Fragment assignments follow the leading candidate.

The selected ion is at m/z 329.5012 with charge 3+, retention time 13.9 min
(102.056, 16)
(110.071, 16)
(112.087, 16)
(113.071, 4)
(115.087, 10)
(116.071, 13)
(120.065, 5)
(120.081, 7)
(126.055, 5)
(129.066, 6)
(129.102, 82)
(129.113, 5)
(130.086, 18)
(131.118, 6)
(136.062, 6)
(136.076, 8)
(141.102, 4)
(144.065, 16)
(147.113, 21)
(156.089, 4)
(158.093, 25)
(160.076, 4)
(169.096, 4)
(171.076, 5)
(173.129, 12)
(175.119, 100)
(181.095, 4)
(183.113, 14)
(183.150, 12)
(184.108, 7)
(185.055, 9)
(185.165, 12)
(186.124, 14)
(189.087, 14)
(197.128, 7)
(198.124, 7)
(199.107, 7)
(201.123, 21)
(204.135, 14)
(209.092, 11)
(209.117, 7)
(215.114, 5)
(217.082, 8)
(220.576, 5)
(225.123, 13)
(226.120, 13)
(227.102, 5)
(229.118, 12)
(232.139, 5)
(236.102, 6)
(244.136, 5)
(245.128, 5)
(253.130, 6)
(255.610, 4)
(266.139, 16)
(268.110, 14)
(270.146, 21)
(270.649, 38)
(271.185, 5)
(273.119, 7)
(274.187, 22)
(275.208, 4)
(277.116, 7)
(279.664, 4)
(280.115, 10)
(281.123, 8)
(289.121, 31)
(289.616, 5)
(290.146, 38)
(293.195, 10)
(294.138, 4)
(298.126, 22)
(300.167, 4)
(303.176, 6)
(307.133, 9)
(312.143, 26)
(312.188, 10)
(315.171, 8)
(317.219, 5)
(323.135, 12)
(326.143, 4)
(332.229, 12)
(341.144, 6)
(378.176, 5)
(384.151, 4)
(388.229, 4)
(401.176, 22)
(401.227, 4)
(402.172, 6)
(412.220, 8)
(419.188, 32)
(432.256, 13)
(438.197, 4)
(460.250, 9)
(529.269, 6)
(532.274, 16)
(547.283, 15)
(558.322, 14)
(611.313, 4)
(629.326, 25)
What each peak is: imm(E) = 102.056, imm(R-NH3) = 112.087, imm(R) = 129.113, y1-NH3 = 158.093, b3-NH3++ = 171.076, y1 = 175.119, y2-NH3 = 273.119, y2 = 290.146, b3-NH3 = 341.144, y3-H2O = 401.176, y3 = 419.188, b4-NH3 = 438.197, y4 = 532.274, y5-H2O = 611.313, y5 = 629.326
Candidate peptides:
#1 DNKPLEDR (prob. 0.99)
Molecular formula: C40H67N13O16; Precursor error: -1.1 ppm; Share of listed intensity explained: 26%; Cleavages seen: 5 of 7; Stretches of unproven order: D1-K3

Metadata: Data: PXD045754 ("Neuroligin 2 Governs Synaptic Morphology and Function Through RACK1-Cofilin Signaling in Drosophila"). The specimen is from Drosophila melanogaster. The sample: extract: affinity pull-down. The protein sample was treated with trypsin for digestion. MS/MS on Q Exactive, fragmentation by HCD.